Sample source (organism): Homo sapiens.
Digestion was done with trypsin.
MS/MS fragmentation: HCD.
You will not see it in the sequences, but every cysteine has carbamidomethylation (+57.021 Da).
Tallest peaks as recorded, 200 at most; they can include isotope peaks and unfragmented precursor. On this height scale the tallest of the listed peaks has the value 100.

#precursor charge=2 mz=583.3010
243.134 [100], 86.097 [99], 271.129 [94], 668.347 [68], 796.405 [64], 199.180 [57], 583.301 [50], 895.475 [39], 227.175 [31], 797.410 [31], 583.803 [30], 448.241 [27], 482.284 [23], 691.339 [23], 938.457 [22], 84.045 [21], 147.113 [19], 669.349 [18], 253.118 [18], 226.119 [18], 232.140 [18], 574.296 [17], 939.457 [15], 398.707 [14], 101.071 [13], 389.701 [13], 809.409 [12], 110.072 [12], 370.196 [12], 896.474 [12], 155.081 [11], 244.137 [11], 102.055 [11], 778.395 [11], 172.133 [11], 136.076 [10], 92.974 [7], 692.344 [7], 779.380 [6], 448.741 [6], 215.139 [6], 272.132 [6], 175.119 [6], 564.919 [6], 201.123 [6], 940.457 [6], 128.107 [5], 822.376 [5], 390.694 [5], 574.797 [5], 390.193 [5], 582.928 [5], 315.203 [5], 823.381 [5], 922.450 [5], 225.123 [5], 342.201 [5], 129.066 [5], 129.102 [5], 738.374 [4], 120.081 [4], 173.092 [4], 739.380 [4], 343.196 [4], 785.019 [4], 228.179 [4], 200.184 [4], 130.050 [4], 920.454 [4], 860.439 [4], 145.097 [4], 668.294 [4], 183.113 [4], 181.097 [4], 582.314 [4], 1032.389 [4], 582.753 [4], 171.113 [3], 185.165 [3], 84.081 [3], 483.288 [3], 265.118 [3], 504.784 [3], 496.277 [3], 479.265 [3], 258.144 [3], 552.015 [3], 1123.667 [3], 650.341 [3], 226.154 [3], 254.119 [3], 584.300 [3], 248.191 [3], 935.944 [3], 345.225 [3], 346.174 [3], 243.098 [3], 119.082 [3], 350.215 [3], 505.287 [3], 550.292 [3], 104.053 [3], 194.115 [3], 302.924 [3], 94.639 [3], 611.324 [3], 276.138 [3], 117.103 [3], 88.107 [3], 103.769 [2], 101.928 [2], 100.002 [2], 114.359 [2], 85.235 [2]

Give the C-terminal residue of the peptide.
R, arginine.

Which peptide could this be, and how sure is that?
(ac)-DLVQGEHLGR
Probability correct: 0.99

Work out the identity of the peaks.
175.119 = y1 | 232.140 = y2 | 345.225 = y3 | 482.284 = y4 | 611.324 = y5 | 668.347 = y6 | 796.405 = y7 | 398.707 = y7(2+) | 895.475 = y8 | 448.241 = y8(2+) | 504.784 = y9(2+) | 271.129 = b2 | 370.196 = b3 | 650.341 = y6-H2O | 778.395 = y7-H2O | 779.380 = y7-NH3 | 389.701 = y7-H2O(2+) | 390.193 = y7-NH3(2+) | 253.118 = b2-H2O | 130.050 = a1 | 243.134 = a2 | 342.201 = a3 | 574.296 = prec-H2O(2+) | 583.301 = prec(2+) | 171.113 = internal LG | 84.045 = immonium E-H2O | 86.097 = immonium L/I | 101.071 = immonium Q | 102.055 = immonium E | 110.072 = immonium H | 244.137 = a2 13C | 254.119 = b2-H2O 13C | 272.132 = b2 13C | 448.741 = y8(2+) 13C | 483.288 = y4 13C | 505.287 = y9(2+) 13C | 574.797 = prec-H2O(2+) 13C | 583.803 = prec(2+) 13C | 584.300 = prec(2+) 13C2 | 669.349 = y6 13C | 797.410 = y7 13C | 896.474 = y8 13C

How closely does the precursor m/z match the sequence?
We calculate m/z 583.3016, so the error is -1.1 ppm.

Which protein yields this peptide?
Tyrosine-protein kinase JAK1 (JAK1, P23458), residues 582 to 591.

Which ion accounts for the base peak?
m/z 243.134 is labelled a2, which refers to the first 2 residues (DL), charge 1+, minus CO.

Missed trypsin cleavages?
Count: 0.